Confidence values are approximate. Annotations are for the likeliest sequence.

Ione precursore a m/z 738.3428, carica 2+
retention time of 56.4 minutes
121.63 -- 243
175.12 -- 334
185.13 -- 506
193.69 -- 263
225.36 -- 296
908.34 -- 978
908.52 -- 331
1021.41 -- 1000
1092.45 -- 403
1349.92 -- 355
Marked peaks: {"y1": 175.12, "b2": 185.13, "y7": 908.34, "y8": 1021.41, "y9": 1092.45}
First choice: LAAQAIENDDMER
Posterior probability: 90%
Modifications: none; Molecular formula: C59H98N18O24S; Calculated monoisotopic mass: 1474.6722 Da; Mass error: -0.8 ppm; Intensity explained: 68%; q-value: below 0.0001; From protein: Flagellar secretion chaperone FliS (fliS, P39739); Residues: 37-49; Order not shown by the fragments: L1-A2, A3-Q4, E7-E12

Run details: Organisms in this study: Escherichia coli and Bacillus subtilis subsp. subtilis 6051-HGW. Digestion was done with trypsin. Measured on Q Exactive Plus (HCD).